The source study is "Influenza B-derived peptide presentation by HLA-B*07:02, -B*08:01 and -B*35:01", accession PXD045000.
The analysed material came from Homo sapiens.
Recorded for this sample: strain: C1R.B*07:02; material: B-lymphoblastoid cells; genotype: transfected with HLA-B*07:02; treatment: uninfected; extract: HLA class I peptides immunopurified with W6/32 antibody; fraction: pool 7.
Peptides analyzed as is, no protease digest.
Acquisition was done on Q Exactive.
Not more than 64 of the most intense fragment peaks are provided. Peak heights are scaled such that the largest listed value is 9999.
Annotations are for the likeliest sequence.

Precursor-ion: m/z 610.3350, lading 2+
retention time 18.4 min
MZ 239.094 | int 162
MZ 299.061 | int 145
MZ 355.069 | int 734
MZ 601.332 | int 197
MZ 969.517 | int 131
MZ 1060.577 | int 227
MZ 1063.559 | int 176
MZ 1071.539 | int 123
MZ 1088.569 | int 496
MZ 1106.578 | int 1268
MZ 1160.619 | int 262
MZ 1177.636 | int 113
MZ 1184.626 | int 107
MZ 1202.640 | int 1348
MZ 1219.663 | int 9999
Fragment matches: 1063.559 y10+, 1088.569 b10+, 1071.539 b10-NH3+, 1060.577 a10+, 601.332 precursor-H2O++, 1219.663 precursor+
Proposed sequence: RPRPGQATSHI
Match probability: 60%
Precursor neutral mass: 1218.655 Da